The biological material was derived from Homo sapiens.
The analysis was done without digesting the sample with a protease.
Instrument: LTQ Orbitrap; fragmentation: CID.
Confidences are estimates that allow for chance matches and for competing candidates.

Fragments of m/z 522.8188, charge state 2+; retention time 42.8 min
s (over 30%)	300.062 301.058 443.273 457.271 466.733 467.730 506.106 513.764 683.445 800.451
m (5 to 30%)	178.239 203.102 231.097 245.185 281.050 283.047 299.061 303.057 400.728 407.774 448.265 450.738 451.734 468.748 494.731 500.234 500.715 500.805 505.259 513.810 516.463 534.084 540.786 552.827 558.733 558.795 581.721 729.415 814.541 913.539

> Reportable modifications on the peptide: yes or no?
None.

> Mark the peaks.
a2 203.102
b2 231.097
y2 245.185
b7^2 400.728
y7^2 407.774
b8-18^2 448.265
b8^2 457.271
parent-18^2 513.810
b6 729.415
b7 800.451
y7 814.541
b8 913.539

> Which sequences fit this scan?
TEKKEIAIL 0.95

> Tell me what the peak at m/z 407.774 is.
m/z: 407.774 | Ion: y7^2 | Description: the last 7 residues (KKEIAIL), charge 2+

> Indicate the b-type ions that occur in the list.
b2, b6, b7 and b8.

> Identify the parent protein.
Cell cycle progression protein 1 (CCPG1, Q9ULG6), residues 419 to 427.